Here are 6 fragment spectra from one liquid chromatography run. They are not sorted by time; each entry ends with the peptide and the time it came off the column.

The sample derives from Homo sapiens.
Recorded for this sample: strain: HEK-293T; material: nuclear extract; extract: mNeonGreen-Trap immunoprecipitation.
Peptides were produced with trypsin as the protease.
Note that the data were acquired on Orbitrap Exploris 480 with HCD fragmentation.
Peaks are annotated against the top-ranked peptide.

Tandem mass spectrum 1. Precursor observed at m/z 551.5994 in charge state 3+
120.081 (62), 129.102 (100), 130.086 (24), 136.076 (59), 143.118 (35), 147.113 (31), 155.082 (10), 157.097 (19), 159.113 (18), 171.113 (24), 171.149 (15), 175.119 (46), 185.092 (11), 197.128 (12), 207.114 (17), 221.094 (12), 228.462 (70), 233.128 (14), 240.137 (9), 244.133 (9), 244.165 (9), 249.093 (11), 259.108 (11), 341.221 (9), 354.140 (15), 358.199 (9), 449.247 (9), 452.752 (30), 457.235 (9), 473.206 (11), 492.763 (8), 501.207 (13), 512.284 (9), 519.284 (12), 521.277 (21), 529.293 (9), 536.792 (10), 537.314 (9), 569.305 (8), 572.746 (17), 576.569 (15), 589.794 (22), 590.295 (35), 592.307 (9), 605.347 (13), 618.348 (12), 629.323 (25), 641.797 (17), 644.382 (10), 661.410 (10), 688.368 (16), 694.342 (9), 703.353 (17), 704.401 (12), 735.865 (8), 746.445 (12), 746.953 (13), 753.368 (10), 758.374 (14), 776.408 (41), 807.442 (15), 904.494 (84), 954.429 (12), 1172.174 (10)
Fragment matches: 147.113 (y1 +K); 644.382 (y5); 807.442 (y6 +Y); 904.494 (y7 +P); 452.752 (y7^2); 521.277 (y8^2 +H); 629.323 (y10^2 +SE); 753.368 (y12^2 +TF); 249.093 (b2 +M(ox)T); 129.102 (y1-H2O); 130.086 (y1-NH3); 694.342 (y11-NH3^2); 185.092 (b2-CH4SO); 221.094 (a2); 354.140 (int(SEH)); 501.207 (int(FSEH)); 120.081 (immonium F); 136.076 (immonium Y)
Candidate sequences:
  M(ox)TFSEHPYNNLRK, secure
Retention time: 28.6 min

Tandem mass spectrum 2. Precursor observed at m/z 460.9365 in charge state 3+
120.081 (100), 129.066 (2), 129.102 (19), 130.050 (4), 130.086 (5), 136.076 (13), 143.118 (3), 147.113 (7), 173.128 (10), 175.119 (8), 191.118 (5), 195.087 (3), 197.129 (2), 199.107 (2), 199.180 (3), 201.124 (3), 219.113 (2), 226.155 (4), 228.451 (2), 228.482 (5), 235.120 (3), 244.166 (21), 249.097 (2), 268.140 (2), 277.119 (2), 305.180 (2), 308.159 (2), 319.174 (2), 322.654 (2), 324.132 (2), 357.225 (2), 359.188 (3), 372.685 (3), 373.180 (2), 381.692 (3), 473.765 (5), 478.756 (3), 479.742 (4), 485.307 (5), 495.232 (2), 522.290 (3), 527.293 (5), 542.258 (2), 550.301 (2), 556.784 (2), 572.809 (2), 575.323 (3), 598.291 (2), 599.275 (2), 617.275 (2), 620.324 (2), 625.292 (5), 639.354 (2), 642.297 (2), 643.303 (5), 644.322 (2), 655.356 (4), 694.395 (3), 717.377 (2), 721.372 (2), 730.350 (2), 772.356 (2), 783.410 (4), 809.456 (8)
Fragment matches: 147.113 (y1 +K); 244.166 (y2 +P); 485.307 (y5 +AGI); 527.293 (b4); 655.356 (b5 +Q); 783.410 (b6 +Q); 129.102 (y1-H2O); 130.086 (y1-NH3); 226.155 (y2-H2O); 268.140 (b2-NH3); 191.118 (b3-NH3^2); 319.174 (b5-H2O^2)
Candidate sequences:
  QRLEQQLAGIPK, secure
Probable second peptide in the scan: RSIFASPESVTGK [z=3] - 305.180 (y3); 357.225 (b3); 620.324 (y6); 717.377 (y7)
Retention time: 41.7 min

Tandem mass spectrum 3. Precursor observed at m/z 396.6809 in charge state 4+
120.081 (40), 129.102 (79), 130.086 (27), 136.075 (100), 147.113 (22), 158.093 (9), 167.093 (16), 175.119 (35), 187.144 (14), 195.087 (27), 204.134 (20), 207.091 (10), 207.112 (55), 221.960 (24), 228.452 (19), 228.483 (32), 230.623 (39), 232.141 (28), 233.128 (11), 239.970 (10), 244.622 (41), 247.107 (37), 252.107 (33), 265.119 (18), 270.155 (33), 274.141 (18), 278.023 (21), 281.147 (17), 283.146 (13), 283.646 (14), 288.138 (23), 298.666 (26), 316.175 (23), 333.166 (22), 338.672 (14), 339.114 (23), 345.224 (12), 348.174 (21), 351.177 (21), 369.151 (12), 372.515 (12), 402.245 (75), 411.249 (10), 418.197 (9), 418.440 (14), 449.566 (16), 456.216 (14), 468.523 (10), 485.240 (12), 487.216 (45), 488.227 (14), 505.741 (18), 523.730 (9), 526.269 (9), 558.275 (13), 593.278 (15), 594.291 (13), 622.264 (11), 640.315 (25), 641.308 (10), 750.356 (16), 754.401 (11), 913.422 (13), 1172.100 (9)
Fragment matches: 175.119 (y1 +R); 411.249 (y3 +VH); 558.275 (y4 +M(ox)); 348.174 (y5^2 +H); 195.087 (b2 +HG); 369.151 (b4 +SS); 158.093 (y1-NH3); 316.175 (y5-CH4SO^2); 167.093 (a2); 136.075 (immonium Y)
Candidate sequences:
  HGSSEDYLHM(ox)VHR, secure
Retention time: 25.7 min

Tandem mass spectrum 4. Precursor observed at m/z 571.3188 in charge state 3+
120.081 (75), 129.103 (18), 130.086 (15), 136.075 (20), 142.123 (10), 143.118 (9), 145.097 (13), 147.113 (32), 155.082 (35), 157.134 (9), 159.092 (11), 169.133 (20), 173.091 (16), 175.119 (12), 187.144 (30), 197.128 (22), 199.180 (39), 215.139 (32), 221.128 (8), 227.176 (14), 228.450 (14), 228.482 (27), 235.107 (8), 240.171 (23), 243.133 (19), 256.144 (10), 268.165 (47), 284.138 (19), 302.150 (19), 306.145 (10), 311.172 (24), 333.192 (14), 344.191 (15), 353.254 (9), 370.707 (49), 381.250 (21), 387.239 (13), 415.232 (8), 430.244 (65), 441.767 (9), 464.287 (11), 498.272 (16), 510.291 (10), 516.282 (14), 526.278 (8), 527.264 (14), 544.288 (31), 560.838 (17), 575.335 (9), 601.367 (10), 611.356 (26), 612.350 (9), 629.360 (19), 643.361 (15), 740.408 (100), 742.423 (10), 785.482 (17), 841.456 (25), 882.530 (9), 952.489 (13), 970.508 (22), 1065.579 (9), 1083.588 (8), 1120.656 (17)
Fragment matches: 147.113 (y1 +K); 333.192 (y2 +W); 430.244 (y3 +P); 544.288 (y4 +N); 643.361 (y5 +V); 740.408 (y6 +P); 370.707 (y6^2); 841.456 (y7 +T); 970.508 (y8 +E); 1083.588 (y9 +L); 215.139 (b2 +LT); 516.282 (b5 +FPG); 629.360 (b6 +I); 129.103 (y1-H2O); 130.086 (y1-NH3); 526.278 (y4-H2O); 527.264 (y4-NH3); 952.489 (y8-H2O); 1065.579 (y9-H2O); 197.128 (b2-H2O); 498.272 (b5-H2O); 611.356 (b6-H2O); 187.144 (a2); 601.367 (a6); 155.082 (int(PG)); 199.180 (int(IL-CO)); 227.176 (int(IL)); 243.133 (int(LE)); 256.144 (int(PW-CO)); 268.165 (int(PGI)); 284.138 (int(PW)); 302.150 (int(FPG)); 311.172 (int(PVN)); 381.250 (int(PGIL)); 415.232 (int(FPGI)); 510.291 (int(PGILE)); 120.081 (immonium F); 159.092 (immonium W)
Candidate sequences:
  LTFPGILETPVNPWK, secure
Retention time: 91.7 min

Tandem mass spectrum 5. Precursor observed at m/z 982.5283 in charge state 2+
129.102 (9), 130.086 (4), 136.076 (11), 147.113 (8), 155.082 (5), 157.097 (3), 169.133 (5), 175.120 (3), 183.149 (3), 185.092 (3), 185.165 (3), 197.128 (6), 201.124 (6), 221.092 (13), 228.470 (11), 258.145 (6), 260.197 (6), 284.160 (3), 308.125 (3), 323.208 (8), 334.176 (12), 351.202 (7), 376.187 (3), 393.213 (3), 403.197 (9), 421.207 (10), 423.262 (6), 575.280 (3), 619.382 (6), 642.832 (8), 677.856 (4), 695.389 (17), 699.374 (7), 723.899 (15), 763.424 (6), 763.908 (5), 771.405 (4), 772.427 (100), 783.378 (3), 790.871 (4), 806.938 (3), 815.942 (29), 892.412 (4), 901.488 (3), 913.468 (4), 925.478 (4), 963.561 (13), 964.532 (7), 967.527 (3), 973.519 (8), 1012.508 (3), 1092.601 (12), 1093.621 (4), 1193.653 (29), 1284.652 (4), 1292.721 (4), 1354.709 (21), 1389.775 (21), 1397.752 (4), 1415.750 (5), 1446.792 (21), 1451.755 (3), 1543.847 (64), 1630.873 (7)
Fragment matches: 147.113 (y1 +K); 260.197 (y2 +L); 423.262 (y3 +Y); 619.382 (y5 +PV); 963.561 (y8 +STR); 1092.601 (y9 +E); 1193.653 (y10 +T); 1292.721 (y11 +V); 1389.775 (y12 +P); 695.389 (y12^2); 1446.792 (y13 +G); 723.899 (y13^2); 1543.847 (y14 +P); 772.427 (y14^2); 1630.873 (y15 +S); 815.942 (y15^2); 221.092 (b2 +YG); 334.176 (b3 +L); 421.207 (b4 +S); 575.280 (b6 +PG); 771.405 (b8 +PV); 129.102 (y1-H2O); 130.086 (y1-NH3); 763.424 (y14-H2O^2); 763.908 (y14-NH3^2); 806.938 (y15-H2O^2); 403.197 (b4-H2O); 393.213 (a4); 973.519 (precursor-H2O^2); 155.082 (int(PG)); 157.097 (int(SP-CO)); 169.133 (int(PV-CO)); 185.092 (int(SP)); 197.128 (int(PV)); 201.124 (int(LS)); 258.145 (int(GLS)); 351.202 (int(PGPV)); 136.076 (immonium Y)
Candidate sequences:
  YGLSPGPVTESTRPVYLK, secure
Retention time: 54.5 min

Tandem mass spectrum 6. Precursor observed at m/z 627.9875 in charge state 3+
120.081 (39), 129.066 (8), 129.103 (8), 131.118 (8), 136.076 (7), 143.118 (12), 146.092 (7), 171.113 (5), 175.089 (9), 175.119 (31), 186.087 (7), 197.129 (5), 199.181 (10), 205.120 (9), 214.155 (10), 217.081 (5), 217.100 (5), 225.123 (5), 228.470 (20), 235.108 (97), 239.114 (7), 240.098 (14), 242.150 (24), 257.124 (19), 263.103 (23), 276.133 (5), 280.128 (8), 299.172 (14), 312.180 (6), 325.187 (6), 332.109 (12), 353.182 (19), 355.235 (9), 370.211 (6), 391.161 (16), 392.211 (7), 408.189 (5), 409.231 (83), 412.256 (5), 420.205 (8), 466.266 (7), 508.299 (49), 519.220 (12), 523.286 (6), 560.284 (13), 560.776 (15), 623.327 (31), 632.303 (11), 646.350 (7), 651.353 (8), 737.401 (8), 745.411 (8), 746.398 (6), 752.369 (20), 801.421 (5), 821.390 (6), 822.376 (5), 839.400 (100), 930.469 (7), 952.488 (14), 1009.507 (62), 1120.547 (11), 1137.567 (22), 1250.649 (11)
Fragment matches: 175.119 (y1 +R); 312.180 (y2 +H); 409.231 (y3 +P); 205.120 (y3^2); 508.299 (y4 +V); 623.327 (y5 +D); 752.369 (y6 +E); 839.400 (y7 +S); 420.205 (y7^2); 952.488 (y8 +I); 1009.507 (y9 +G); 1137.567 (y10 +Q); 1250.649 (y11 +L); 746.398 (y13^2 +QL); 263.103 (b2 +DF); 391.161 (b3 +Q); 519.220 (b4 +Q); 632.303 (b5 +L); 930.469 (b8 +LQG); 821.390 (y7-H2O); 822.376 (y7-NH3); 1120.547 (y10-NH3); 560.284 (y10-H2O^2); 560.776 (y10-NH3^2); 737.401 (y13-H2O^2); 801.421 (y14-H2O^2); 235.108 (a2); 143.118 (int(GI-CO)); 171.113 (int(GI)); 186.087 (int(QG)); 197.129 (int(VP)); 214.155 (int(QL-CO)); 217.081 (int(SE)); 242.150 (int(QL)); 257.124 (int(QQ)); 276.133 (int(FQ)); 299.172 (int(LQG)); 332.109 (int(SED)); 355.235 (int(QLL)); 370.211 (int(QQL)); 412.256 (int(LLQG)); 120.081 (immonium F)
Candidate sequences:
  DFQQLLQGISEDVPHR, secure
Retention time: 86.3 min